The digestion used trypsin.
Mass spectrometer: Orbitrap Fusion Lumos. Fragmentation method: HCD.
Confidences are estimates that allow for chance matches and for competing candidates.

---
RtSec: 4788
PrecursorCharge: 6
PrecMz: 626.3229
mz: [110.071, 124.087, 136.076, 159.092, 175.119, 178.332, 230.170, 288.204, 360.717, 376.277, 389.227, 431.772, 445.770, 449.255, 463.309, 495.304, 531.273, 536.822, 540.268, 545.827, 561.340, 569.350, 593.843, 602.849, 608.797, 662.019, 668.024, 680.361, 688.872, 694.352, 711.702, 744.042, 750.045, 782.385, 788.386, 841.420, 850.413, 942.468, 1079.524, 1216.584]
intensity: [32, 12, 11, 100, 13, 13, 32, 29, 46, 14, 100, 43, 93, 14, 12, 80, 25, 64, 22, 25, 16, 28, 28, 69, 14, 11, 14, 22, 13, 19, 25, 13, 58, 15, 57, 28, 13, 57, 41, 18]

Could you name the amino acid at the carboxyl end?
That is arginine (R).

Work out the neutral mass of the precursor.
(m/z − 1.00728) × 6 = 3751.894 Da.

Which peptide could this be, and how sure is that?
(+229.16)-PIEHGIITNWDDMEK(+229.16)IWHHTFYNELR (99%)

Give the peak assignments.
[(110.071, "H immonium"), (136.076, "Y immonium"), (159.092, "W immonium"), (175.119, "y1"), (230.170, "tag ion"), (288.204, "y2"), (495.304, "b7++"), (536.822, "b8-H2O++"), (540.268, "y8++"), (545.827, "b8++"), (569.350, "b3"), (593.843, "b9-H2O++"), (602.849, "b9++"), (608.797, "y9++"), (668.024, "y13+++"), (694.352, "y5"), (711.702, "y14+++"), (750.045, "y15+++"), (788.386, "y16+++"), (841.420, "y6"), (850.413, "y17+++"), (942.468, "y7"), (1079.524, "y8"), (1216.584, "y9")]